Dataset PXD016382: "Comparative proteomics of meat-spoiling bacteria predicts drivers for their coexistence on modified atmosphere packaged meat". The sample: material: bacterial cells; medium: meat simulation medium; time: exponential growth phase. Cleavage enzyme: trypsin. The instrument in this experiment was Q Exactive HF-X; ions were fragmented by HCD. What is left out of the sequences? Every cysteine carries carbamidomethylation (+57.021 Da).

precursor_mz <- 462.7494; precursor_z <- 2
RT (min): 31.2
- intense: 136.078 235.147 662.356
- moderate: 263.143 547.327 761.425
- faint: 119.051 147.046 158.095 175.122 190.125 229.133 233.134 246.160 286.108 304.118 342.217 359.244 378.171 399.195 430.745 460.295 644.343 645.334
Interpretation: YVDSTLAR, 99%
Mods: none | Chemical formula: C40H65N11O14 | Mass error: +14.0 ppm | Cleavages seen: 7 of 7 | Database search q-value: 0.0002 | Order taken from the database: none
Fragment assignments: 136.078 imm Y; 158.095 y1-NH3; 175.122 y1; 229.133 y2-NH3; 235.147 a2; 246.160 y2; 263.143 b2; 286.108 internal DST-H2O; 304.118 internal DST; 342.217 y3-NH3; 359.244 y3; 378.171 b3; 460.295 y4; 547.327 y5; 644.343 y6-H2O; 645.334 y6-NH3; 662.356 y6; 761.425 y7